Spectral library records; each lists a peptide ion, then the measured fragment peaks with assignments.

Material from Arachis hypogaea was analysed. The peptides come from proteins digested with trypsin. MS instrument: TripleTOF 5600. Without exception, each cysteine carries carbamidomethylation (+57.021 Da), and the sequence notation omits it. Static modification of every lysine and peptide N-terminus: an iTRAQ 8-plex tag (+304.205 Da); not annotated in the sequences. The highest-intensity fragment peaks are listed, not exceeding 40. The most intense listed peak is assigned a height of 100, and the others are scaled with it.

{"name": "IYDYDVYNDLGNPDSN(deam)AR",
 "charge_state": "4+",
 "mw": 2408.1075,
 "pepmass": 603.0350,
 "x": [136.076,141.096,143.104,145.100,147.110,159.091,175.120,187.107,201.183,212.106,213.087,219.193,229.126,230.079,233.094,246.158,251.105,278.113,279.099,304.228,305.212,343.170,361.182,390.301,393.146,394.123,418.298,448.220,451.316,508.340,563.245,581.367,660.294,660.297,696.387,696.417,831.350,831.374,974.484,1073.541],
 "abundance": [100,11,11,8,8,9,16,10,11,8,8,10,8,7,10,98,16,8,21,7,16,10,8,9,20,8,76,36,8,13,16,8,8,40,50,8,11,9,36,8],
 "label": ["immonium Y","","","","","","y1","","","NP internal","PD internal","","y2-NH3","ND internal","","y2","YD-CO internal","YN internal","YD internal","","cleaved tag","","y3","a1","","DYD internal","b1","y4","","","y5","b2","y6","","b3","","y8","","b5","b6"]}
P(correct): 0.99